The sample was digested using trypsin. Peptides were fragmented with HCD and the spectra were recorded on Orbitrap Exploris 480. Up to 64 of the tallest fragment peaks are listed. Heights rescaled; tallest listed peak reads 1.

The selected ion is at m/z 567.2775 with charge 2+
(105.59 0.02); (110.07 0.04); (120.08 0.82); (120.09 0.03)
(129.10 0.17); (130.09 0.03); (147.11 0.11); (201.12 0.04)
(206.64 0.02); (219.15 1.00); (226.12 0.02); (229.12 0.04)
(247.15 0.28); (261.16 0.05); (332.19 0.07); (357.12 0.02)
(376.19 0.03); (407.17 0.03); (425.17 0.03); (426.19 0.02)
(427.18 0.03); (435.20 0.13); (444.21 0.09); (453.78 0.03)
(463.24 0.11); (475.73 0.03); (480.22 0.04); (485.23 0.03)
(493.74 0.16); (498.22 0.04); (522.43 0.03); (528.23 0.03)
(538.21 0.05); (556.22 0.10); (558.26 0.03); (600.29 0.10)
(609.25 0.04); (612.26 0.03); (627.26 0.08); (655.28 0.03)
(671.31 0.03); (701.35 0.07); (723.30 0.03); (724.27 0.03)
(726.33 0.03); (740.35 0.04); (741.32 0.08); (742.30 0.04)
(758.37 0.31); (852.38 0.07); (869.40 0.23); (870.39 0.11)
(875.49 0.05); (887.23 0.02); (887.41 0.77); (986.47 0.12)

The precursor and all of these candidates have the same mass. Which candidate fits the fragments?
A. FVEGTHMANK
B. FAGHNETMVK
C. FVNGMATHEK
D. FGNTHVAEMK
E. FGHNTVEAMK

It's A: FVEGTHMANK.

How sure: secure, 99%
Peak identities: Imm-H at 110.07 | Imm-F at 120.08 | y1-H2O at 129.10 | y1-NH3 at 130.09 | y1 at 147.11 | VE-CO internal at 201.12 | a2 at 219.15 | VE internal at 229.12 | b2 at 247.15 | y2 at 261.16 | y3 at 332.19 | b3 at 376.19 | GTHM internal at 427.18 | y8-H2O 2+ at 435.20 | y8 2+ at 444.21 | y4 at 463.24 | y9-NH3 2+ at 485.23 | y9 2+ at 493.74 | y5 at 600.29 | b6 at 671.31 | y6 at 701.35 | y7-H2O at 740.35 | y7 at 758.37 | y8-H2O at 869.40 | y8-NH3 at 870.39 | y8 at 887.41 | y9 at 986.47